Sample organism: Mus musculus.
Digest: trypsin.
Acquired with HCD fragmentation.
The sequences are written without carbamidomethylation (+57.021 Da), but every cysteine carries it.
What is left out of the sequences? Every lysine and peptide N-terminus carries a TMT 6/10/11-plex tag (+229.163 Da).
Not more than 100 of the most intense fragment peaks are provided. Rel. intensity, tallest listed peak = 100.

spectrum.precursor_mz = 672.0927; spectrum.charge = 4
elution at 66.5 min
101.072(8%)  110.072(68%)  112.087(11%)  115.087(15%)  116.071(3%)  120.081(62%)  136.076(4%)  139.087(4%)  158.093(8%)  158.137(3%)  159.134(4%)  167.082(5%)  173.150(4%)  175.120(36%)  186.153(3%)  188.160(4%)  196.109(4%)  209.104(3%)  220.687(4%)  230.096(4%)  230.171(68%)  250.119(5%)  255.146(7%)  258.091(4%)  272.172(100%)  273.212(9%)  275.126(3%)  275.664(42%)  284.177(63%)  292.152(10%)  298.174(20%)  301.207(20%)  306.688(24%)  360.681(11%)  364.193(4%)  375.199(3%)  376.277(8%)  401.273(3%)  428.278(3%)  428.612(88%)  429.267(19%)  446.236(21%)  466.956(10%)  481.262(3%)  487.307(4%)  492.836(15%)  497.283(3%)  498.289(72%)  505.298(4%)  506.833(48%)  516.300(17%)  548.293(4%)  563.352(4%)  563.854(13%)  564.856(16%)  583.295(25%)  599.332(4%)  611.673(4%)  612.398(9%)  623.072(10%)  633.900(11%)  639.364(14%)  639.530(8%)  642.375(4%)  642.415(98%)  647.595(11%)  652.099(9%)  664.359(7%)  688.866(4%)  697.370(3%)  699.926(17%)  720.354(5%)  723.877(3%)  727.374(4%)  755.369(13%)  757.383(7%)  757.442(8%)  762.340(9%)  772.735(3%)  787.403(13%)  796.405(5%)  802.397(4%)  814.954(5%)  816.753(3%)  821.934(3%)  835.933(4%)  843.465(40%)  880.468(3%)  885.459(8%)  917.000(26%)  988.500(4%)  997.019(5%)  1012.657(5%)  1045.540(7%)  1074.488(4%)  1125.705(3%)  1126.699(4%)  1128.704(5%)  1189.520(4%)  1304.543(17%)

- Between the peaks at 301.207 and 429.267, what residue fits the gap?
  Gap: 128.060 | Match: glutamine (Q) | Residue mass: 128.059

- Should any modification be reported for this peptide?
  Reportable modification: yes; phosphorylation on S3.

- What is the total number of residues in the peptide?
  It contains 17 residues.

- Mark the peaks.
  101.072,Q immonium
112.087,R-NH3 immonium
120.081,F immonium
158.093,y1-NH3
175.120,y1
230.096,internal PC-CO
230.171,whole tag
255.146,y2-NH3
258.091,internal PC
272.172,y2
273.212,a1
301.207,b1
401.273,a2
428.612,y7+++
429.267,b2
466.956,y8+++
487.307,internal KE
498.289,b3-H3PO4
505.298,y9+++
611.673,y12+++
633.900,y7-NH3++
642.415,y7++
647.595,prec-H3PO4++++
697.370,y14+++
699.926,y8++
755.369,b5-H3PO4
757.442,y9++
814.954,y10++
843.465,y11++
917.000,y12++
988.500,y13-NH3++
997.019,y13++
1012.657,internal PAKKE
1045.540,y14++
1074.488,b8-H3PO4
1189.520,b9-H3PO4
1304.543,b10-H3PO4

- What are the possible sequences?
  1. AQS(+79.97)PCFGDDDPAKKEPR	99%

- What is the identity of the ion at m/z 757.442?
  The peak at m/z 757.442 comes from y9++, that is, the last 9 residues (DDPAKKEPR), charge 2+.

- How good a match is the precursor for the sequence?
  The computed m/z is 672.0882; the error is therefore +6.7 ppm.